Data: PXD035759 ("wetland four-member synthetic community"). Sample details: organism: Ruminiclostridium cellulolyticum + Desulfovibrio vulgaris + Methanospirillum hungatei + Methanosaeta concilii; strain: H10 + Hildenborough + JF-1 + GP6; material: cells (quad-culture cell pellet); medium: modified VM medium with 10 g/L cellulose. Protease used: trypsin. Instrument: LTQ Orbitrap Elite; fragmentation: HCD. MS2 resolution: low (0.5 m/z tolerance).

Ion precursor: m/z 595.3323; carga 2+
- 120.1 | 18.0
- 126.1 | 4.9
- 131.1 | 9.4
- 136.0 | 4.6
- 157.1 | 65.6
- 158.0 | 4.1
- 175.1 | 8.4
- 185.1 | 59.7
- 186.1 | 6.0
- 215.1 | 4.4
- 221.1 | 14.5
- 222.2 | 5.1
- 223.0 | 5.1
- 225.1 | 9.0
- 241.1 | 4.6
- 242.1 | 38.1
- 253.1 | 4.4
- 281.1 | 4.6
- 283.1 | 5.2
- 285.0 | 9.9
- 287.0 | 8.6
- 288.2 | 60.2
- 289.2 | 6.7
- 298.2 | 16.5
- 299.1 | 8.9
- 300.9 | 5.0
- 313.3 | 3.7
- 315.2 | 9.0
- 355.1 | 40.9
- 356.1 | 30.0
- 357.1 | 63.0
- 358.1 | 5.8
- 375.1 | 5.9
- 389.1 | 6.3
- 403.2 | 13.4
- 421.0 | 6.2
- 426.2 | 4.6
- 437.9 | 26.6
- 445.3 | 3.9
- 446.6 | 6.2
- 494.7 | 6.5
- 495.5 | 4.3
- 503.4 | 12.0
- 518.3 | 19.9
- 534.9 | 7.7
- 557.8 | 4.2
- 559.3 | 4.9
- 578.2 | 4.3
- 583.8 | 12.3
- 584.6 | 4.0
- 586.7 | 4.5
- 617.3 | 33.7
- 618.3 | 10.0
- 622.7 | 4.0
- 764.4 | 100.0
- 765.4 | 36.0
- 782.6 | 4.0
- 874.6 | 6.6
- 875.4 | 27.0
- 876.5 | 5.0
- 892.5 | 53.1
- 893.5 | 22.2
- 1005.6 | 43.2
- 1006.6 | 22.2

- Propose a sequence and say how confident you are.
  1. AILQFVDDIR [99%]

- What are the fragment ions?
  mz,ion
120.1,immonium F
157.1,a2+
175.1,y1+
185.1,b2+
288.2,y2+
298.2,b3+
403.2,y3+
426.2,b4+
437.9,y7-H2O++
503.4,y8++
518.3,y4+
617.3,y5+
618.3,y5+ iso1
764.4,y6+
765.4,y6+ iso1
875.4,y7-NH3+
876.5,y7-NH3+ iso1
892.5,y7+
893.5,y7+ iso1
1005.6,y8+
1006.6,y8+ iso1

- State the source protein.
  Pyridoxal-dependent decarboxylase (Ccel_1039, B8I9E1, Ruminiclostridium cellulolyticum), residues 399 to 408.

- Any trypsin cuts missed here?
  No site was missed.

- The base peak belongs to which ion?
  m/z 764.4 is y6+: the last 6 residues (FVDDIR), charge 1+.

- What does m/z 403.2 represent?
  That's y3+ at m/z 403.2, in other words the last 3 residues (DIR), charge 1+.